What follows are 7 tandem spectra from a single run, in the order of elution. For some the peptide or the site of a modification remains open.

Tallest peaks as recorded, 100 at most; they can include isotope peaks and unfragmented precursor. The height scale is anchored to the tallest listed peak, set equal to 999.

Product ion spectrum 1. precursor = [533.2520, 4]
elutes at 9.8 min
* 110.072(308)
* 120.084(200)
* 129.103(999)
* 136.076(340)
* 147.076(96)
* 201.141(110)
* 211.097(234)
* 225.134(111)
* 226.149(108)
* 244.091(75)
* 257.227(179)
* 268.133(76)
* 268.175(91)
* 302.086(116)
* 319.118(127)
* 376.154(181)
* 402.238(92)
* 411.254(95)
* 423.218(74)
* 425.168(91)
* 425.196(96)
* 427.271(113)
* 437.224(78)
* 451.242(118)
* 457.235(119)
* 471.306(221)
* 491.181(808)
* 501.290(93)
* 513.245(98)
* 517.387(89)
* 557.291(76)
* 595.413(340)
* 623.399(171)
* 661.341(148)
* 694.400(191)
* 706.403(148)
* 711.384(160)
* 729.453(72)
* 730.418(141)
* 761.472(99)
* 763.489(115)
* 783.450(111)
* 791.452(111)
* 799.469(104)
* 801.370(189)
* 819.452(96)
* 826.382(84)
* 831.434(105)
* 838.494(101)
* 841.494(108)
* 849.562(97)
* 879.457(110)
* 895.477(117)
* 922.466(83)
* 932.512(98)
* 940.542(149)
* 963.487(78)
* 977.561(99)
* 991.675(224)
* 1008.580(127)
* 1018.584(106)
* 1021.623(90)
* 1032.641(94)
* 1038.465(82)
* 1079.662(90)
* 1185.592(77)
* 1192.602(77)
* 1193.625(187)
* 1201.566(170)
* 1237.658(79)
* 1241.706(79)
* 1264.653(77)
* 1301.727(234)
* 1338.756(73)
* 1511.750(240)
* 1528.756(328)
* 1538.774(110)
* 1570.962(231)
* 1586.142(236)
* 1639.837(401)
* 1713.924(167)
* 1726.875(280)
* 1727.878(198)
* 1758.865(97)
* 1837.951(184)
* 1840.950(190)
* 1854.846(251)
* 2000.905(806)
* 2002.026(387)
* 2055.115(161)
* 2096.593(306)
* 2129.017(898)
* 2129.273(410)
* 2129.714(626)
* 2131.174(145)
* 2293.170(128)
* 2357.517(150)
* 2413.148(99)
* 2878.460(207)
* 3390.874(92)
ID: KGVAGGSSTWFHNHSNSGGGW (long shot, 25%); M[Oxidation]DDLKYGVYPLKEASGCPGA (long shot, 15%)
More than one peptide fits the precursor and some of the fragments.
Neutral mass: 2128.979 Da
Peaks accounted for, assuming the first: 110.072 (Imm-H), 376.154 (y4), 457.235 (b10-H2O^2), 268.175 (b3-NH3), 557.291 (b7)

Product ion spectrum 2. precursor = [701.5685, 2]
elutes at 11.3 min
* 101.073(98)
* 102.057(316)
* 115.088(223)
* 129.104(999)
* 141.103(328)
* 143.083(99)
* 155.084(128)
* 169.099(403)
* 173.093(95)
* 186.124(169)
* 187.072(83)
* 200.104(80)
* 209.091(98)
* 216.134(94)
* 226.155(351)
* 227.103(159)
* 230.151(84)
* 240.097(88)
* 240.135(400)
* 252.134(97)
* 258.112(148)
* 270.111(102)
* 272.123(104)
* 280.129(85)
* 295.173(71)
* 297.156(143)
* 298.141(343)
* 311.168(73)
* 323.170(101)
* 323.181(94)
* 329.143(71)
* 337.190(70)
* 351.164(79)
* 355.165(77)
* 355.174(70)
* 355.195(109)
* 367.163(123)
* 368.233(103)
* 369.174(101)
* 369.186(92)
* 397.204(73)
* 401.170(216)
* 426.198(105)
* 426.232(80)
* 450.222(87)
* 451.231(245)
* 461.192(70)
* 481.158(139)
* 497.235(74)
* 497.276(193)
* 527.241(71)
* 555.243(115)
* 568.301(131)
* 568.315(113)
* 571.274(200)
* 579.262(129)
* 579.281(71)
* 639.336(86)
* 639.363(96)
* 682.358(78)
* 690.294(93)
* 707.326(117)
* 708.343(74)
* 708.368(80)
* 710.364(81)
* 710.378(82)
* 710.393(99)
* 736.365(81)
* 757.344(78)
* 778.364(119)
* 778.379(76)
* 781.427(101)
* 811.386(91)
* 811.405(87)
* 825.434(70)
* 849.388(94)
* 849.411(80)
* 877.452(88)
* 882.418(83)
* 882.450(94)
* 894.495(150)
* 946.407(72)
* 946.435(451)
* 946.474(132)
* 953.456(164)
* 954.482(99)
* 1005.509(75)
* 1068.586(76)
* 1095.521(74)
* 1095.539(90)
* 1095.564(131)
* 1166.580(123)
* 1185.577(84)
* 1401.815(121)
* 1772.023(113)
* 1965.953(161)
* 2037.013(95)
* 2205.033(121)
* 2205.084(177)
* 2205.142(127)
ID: no confident match
Neutral mass: 1401.122 Da

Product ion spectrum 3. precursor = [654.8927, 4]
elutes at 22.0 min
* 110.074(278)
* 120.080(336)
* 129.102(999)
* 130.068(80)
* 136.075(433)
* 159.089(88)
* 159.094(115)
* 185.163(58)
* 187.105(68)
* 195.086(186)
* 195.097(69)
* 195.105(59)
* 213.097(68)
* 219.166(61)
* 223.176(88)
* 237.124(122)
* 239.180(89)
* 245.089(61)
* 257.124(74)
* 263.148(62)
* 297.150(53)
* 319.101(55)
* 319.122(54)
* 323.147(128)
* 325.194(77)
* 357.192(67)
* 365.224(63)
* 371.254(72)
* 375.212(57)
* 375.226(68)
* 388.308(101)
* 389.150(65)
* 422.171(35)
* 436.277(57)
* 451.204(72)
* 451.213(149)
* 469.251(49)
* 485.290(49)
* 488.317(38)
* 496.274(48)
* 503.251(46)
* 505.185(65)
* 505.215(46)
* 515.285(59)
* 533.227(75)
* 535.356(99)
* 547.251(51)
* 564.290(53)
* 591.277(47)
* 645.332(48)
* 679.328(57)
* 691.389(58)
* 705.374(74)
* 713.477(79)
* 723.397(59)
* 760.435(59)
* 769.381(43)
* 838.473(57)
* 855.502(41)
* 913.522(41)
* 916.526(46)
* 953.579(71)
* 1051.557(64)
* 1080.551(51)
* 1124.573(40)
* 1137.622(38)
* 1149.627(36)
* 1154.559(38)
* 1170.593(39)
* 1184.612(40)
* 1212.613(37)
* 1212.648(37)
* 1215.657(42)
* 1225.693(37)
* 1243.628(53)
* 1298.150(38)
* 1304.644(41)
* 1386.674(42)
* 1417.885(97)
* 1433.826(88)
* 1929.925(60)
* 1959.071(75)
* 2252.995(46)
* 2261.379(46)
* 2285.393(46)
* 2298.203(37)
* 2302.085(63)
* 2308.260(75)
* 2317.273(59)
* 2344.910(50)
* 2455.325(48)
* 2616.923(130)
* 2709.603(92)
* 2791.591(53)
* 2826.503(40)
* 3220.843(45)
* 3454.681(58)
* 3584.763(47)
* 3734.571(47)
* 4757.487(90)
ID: no confident match
Neutral mass: 2615.542 Da

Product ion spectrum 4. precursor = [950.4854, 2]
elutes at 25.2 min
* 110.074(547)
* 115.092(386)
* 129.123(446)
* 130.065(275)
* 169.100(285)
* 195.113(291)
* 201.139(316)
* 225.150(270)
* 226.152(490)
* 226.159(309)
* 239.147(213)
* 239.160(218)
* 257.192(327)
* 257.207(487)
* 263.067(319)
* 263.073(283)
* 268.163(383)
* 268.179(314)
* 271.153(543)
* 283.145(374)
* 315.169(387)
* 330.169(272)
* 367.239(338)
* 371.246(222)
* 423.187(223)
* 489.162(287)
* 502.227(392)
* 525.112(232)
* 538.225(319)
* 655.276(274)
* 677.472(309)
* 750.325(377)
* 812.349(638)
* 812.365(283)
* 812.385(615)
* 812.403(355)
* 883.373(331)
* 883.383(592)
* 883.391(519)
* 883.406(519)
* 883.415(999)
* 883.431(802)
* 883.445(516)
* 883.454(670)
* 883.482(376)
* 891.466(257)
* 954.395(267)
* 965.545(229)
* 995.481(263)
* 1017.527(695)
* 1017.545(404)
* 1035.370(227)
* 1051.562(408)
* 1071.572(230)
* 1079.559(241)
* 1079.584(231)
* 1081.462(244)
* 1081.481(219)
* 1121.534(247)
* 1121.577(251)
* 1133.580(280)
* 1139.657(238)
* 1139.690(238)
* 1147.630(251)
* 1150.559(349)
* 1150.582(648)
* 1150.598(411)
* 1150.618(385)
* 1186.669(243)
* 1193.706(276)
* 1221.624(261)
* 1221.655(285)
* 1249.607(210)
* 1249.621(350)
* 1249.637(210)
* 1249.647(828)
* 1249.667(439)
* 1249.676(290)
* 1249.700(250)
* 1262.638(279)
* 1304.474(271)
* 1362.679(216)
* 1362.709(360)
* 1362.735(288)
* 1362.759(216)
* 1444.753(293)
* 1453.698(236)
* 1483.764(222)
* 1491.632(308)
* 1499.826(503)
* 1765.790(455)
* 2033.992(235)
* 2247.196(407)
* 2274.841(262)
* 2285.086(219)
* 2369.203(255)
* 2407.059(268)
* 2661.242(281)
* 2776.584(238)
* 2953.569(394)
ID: APKGDEEGVPAVVIDM[Oxidation]SGL (very likely, 90%)
Calculated monoisotopic mass: 1898.9295 Da
Precursor mass error: +14.0 ppm
Share of listed intensity explained: 14%
Backbone bonds with an ion: 6 of 18
Protein: Plastin-2 (LCP1, P13796)
Neutral mass: 1898.956 Da
Peaks accounted for: 883.415 (b9), 1249.647 (b13), 1017.527 (y10), 1150.582 (b12), 538.225 (y5), 1362.735 (b14), 169.100 (b2), 1221.655 (a13), 1133.580 (b12-NH3), 423.187 (y4)

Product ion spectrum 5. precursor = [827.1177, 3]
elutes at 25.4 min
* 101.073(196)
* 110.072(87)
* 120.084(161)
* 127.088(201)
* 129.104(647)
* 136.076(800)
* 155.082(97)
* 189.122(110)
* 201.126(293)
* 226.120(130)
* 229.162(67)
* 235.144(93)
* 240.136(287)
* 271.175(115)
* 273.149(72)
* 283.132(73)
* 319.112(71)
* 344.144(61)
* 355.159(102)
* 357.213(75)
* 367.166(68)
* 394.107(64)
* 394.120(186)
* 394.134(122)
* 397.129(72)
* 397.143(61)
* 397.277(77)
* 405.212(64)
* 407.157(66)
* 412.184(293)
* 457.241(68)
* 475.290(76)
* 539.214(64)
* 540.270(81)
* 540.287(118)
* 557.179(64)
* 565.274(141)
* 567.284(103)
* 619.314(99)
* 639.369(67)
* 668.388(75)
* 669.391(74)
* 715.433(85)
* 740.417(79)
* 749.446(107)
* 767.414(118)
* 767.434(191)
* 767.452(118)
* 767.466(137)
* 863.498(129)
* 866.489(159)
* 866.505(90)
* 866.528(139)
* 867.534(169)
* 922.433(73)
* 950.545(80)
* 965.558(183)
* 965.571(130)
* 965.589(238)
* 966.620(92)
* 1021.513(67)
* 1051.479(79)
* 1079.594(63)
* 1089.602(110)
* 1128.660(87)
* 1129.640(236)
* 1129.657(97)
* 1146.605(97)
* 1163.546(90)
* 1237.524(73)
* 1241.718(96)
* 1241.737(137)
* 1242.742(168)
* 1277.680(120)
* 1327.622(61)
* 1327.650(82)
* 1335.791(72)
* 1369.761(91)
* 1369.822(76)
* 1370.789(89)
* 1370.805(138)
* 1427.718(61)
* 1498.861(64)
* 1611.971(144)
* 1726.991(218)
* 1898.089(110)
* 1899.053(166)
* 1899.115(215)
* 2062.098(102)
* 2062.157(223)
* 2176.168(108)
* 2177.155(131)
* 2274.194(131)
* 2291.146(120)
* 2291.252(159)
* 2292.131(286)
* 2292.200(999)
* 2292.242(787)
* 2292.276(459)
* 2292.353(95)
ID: GPQEKKVVVYLQKLDTAYDDLG (near certain, 99%)
Calculated monoisotopic mass: 2478.3006 Da
Precursor mass error: +12.4 ppm
Share of listed intensity explained: 32%
Backbone bonds with an ion: 16 of 21
Protein: Dipeptidyl peptidase 1 (CTSC, P53634)
Neutral mass: 2478.331 Da
Peaks accounted for: 136.076 (Imm-Y), 412.184 (b4), 2292.131 (b20 M+1), 1899.115 (b17 M+1), 127.088 (a2), 101.073 (Imm-Q), 767.434 (b7), 394.120 (int. YDD), 2177.155 (b19 M+1), 2274.194 (b20-NH3), 965.571 (b9), 863.498 (b15^2), 2291.146 (b20), 189.122 (y2), 1898.089 (b17), 2176.168 (b19), 749.446 (b13^2), 355.159 (int. PQE), 1129.657 (b10 M+1), 155.082 (b2), 1241.718 (b11), 1369.761 (b12), 866.505 (b8), 1128.660 (b10), 540.270 (b5), 740.417 (b13-H2O^2), 475.290 (int. VVYL), 668.388 (b6), 357.213 (int. KLD), 283.132 (b3), 405.212 (int. YLQ), 1079.594 (b19-H2O^2), 344.144 (int. DDL)

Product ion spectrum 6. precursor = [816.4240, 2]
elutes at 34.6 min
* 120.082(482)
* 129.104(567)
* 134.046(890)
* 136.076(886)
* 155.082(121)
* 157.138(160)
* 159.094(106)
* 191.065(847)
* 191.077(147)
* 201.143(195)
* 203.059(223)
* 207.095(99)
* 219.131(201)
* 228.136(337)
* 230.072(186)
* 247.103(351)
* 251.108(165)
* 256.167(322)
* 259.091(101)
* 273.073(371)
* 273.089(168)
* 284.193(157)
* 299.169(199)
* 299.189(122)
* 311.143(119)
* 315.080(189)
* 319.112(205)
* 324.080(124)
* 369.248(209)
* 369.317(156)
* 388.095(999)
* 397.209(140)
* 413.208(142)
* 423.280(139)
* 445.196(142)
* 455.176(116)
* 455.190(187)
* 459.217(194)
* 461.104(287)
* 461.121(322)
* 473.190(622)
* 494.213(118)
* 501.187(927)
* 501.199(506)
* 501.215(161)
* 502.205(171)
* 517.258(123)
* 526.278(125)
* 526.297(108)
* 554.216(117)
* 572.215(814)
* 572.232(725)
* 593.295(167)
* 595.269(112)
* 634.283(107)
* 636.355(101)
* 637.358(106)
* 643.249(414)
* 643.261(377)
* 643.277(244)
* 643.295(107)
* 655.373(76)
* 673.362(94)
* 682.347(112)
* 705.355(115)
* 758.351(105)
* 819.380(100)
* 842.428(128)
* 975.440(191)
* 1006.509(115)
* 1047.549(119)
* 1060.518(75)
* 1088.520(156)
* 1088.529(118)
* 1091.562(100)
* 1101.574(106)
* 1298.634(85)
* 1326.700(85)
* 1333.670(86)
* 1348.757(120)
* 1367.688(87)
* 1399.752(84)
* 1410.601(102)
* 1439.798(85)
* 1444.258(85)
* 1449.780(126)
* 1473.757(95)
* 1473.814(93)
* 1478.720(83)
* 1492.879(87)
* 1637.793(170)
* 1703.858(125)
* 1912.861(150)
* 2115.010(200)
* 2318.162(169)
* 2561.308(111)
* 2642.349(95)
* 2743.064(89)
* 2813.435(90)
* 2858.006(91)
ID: NLANIFREQQGKVD (toss-up, 60%)
Neutral mass: 1630.833 Da
Peaks accounted for: 134.046 (y1), 120.082 (Imm-F), 228.136 (b2), 299.169 (b3), 413.208 (b4), 1088.529 (y9-H2O), 526.297 (b5), 673.362 (b6), 1333.670 (y11), 1399.752 (b12), 655.373 (b6-H2O)

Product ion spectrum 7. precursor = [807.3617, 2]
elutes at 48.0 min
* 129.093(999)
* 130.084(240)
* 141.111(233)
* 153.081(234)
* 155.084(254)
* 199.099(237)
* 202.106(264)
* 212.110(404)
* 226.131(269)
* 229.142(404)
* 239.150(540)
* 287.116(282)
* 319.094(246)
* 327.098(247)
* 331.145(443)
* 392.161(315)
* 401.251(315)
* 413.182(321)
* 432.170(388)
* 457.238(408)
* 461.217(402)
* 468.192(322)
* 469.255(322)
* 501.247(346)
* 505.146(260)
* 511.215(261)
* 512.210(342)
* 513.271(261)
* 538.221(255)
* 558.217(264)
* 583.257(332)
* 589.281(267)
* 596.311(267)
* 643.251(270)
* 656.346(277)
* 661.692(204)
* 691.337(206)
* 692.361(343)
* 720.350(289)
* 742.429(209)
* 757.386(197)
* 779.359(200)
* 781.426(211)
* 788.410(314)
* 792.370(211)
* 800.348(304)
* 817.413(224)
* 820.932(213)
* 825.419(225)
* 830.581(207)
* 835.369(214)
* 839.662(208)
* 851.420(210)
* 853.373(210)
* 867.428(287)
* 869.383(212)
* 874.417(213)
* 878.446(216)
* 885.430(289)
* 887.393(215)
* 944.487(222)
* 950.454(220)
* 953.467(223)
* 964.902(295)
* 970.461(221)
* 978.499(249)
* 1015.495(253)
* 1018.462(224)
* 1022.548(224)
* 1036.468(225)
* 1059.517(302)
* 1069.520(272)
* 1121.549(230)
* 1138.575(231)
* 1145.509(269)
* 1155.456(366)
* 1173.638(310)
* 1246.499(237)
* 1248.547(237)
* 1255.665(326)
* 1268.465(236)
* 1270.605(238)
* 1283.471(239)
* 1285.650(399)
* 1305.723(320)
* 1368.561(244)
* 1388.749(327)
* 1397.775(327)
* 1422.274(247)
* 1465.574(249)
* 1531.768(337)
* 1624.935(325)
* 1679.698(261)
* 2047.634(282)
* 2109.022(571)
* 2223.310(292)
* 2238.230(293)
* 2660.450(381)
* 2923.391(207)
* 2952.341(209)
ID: TSGQSAGM[Oxidation]TGTSAQSAGV (likely, 75%)
Neutral mass: 1612.709 Da
Peaks accounted for: 461.217 (b5), 720.350 (y8), 589.281 (b7), 1368.561 (b15), 1018.462 (b12-CH4SO), 878.446 (y10)

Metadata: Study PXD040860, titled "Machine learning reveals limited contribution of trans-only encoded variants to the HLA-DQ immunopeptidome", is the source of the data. Organism(s): Homo sapiens. The analysis was done without digesting the sample with a protease. Spectrometer: TripleTOF 5600.